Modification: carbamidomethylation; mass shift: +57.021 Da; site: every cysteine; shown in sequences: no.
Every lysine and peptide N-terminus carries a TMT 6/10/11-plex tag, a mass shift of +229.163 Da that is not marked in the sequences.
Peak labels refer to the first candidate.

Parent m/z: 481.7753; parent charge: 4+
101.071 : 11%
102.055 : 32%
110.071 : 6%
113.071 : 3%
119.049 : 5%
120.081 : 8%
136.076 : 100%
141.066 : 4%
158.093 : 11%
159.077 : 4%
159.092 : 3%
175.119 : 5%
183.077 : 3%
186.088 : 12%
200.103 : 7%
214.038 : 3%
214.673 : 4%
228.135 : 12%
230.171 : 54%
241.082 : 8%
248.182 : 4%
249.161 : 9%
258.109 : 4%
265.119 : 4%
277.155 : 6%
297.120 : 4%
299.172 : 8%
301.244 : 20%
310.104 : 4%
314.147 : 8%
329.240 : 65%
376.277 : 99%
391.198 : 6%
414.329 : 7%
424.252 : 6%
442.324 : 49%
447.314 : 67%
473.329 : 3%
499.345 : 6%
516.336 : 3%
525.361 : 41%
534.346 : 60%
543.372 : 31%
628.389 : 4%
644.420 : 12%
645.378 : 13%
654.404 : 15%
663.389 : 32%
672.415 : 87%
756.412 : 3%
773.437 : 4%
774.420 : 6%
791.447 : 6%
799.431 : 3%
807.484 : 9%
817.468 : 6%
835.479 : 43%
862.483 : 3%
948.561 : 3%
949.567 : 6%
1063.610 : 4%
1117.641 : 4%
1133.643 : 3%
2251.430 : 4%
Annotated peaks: 136.08 = Y immonium, 376.28 = y1, 672.42 = b4, 447.31 = y2, 329.24 = b1, 534.35 = y3, 230.17 = whole tag, 442.32 = b2, 835.48 = b5, 525.36 = b3-H2O, 663.39 = y4, 102.06 = E immonium, 543.37 = b3, 301.24 = a1, 654.40 = b4-H2O, 645.38 = y4-H2O, 228.14 = int(LN), 644.42 = a4, 186.09 = int(NA), 101.07 = Q immonium, 158.09 = int(NA-CO), 807.48 = a5, 249.16 = int(YL-CO), 314.15 = int(NAQ), 299.17 = int(LNA), 414.33 = a2, 200.10 = int(AQ), 391.20 = int(YLN), 774.42 = y5-NH3, 791.45 = y5, 277.16 = int(YL), 817.47 = b5-H2O, 141.07 = int(SA-H2O), 258.11 = int(QE), 773.44 = y5-H2O, 159.08 = int(SA), 862.48 = y6, 1133.64 = b8, 516.34 = y3-H2O, 948.56 = b6
Assignment: VITEYLNAQESAK - 99%
PTMs: only the fixed ones | Formula: C80[13C]8H144N18[15N]2O27 | Calculated mass: 1923.0719 Da | Precursor mass error: +0.1 ppm | Source protein: Staphylococcal nuclease domain-containing protein 1 (SND1, Q7KZF4) | Organism: Homo sapiens | Stretches of unproven order: none

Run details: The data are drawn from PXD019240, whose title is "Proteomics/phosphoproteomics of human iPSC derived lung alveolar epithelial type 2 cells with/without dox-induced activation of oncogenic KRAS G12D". Sampled organism(s): Homo sapiens. Conditions of this sample: strain: iPSC line with NKX2-1 GFP and SFTPC tdTomato reporters; material: iPSC-derived alveolar epithelial type 2 cells; genotype: doxycycline-inducible KRAS G12D in AAVS1; extract: whole proteome; tmt mix: doxycycline vs vehicle. For digestion, trypsin was used. Data were collected on Q Exactive HF-X. Peaks come from MaxQuant's processed lists, in which most multiply charged fragments are given as 1+.